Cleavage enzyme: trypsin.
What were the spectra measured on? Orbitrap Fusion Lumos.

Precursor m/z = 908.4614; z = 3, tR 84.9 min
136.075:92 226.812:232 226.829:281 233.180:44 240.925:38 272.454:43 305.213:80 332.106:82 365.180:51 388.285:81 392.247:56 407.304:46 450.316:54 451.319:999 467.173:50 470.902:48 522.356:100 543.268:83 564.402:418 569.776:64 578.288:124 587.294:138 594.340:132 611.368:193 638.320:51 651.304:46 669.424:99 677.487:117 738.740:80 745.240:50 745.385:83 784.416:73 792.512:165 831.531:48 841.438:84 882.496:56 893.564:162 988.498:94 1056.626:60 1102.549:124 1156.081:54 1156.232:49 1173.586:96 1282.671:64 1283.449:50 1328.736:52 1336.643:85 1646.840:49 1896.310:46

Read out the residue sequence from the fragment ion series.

Precursor at m/z 908.4614 and 3+, hence neutral mass 2722.362 Da.

y series read C-terminus first; origin at water plus a proton (19.018):
y1 451.319: +432.301 = K(+304.21)
y2 564.402: +113.083 = L/I
y3 677.487: +113.085 = L/I
y4 792.512: +115.025 = D
y5 893.564: +101.052 = T
y6 1056.626: +163.062 = Y
The gap from the last y ion to the whole peptide (MH+) is 1666.74, which corresponds to residues not identified by this step

Here is the b series, read from the N-terminus and starting from a proton (1.007):
b1 392.247: +391.240 = S with the terminal +304.21
b3 594.340: +202.093 = a gap, perhaps A + M, or T + T
b4 784.416: +190.076 = W(+3.99)
b5 841.438: +57.022 = G
b6 988.498: +147.060 = F
b7 1102.549: +114.051 = N
b8 1173.586: +71.037 = A
b9 1336.643: +163.057 = Y

Between the cleavages of b 1336.643 and y 1056.626, by the precursor mass: 331.11 = residues not identified by this step

That gives (+304.21)-S[202.093]W(+3.99)GFNAY[331.11]YTDLLK(+304.21); these steps do not settle the rest. Leu and Ile weigh the same, so both are written L.

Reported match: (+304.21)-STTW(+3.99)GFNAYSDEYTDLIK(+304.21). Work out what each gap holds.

- TT: calculated 202.095, observed 202.093
- SDE: calculated 331.102, observed 331.11
The whole peptide comes to 2722.362 Da, against 2722.362 measured.

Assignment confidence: fairly confident, 90%
Peaks accounted for: 136.08 = imm Y; 305.21 = tag ion; 332.11 = internal SDE; 392.25 = b1; 451.32 = y1; 564.40 = y2; 594.34 = b3; 677.49 = y3; 784.42 = b4; 792.51 = y4; 841.44 = b5; 893.56 = y5; 988.50 = b6; 1056.63 = y6; 1102.55 = b7; 1173.59 = b8; 1336.64 = b9